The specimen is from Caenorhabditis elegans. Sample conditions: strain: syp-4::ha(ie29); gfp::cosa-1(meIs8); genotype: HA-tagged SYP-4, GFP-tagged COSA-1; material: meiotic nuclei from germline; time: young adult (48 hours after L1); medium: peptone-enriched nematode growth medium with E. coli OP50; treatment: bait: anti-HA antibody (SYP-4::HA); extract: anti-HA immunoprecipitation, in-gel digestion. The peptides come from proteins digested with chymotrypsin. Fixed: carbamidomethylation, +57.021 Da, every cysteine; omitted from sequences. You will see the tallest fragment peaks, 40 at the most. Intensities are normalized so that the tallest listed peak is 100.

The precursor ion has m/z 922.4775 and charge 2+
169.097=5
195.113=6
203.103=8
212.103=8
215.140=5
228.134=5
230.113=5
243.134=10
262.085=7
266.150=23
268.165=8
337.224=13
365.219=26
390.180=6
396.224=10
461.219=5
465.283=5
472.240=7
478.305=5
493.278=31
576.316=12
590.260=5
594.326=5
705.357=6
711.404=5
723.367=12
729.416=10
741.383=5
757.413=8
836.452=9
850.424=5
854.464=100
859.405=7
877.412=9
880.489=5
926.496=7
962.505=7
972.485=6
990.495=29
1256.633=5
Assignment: M[+15.9949]NKAESSILPPAVQTEL
How sure: 0.90
Chemical formula: C79H134N20O28S
Calculated monoisotopic mass: 1842.9397 Da
Precursor error: +0.4 ppm
Share of listed intensity explained: 78%
Protein match: RNA polymerase I associated factor, A49-like protein (rpoa-49, Q95X83)
Measured neutral mass: 1842.940 Da
Termini: one end was not made by the enzyme
Peak annotations:
169.097=5 (PA internal)
195.113=6 (PP internal)
203.103=8 (?)
212.103=8 (QT-H2O internal)
215.140=5 (?)
228.134=5 (VQ internal)
230.113=5 (QT internal)
243.134=10 (y2-H2O+)
262.085=7 (b2+)
266.150=23 (PPA internal)
268.165=8 (PAV internal)
337.224=13 (?)
365.219=26 (PPAV internal)
390.180=6 (b3+)
396.224=10 (PAVQ internal)
461.219=5 (b4+)
465.283=5 (?)
472.240=7 (y4-H2O+)
478.305=5 (?)
493.278=31 (PPAVQ internal)
576.316=12 (?)
590.260=5 (b5+)
594.326=5 (PPAVQT internal)
705.357=6 (?)
711.404=5 (?)
723.367=12 (?)
729.416=10 (?)
741.383=5 (?)
757.413=8 (y7+)
836.452=9 (y8-H2O+)
850.424=5 (?)
854.464=100 (y8+)
859.405=7 (b8-H2O+)
877.412=9 (b8+)
880.489=5 (?)
926.496=7 (b9-CH4SO+)
962.505=7 (a9+)
972.485=6 (b9-H2O+)
990.495=29 (b9+)
1256.633=5 (?)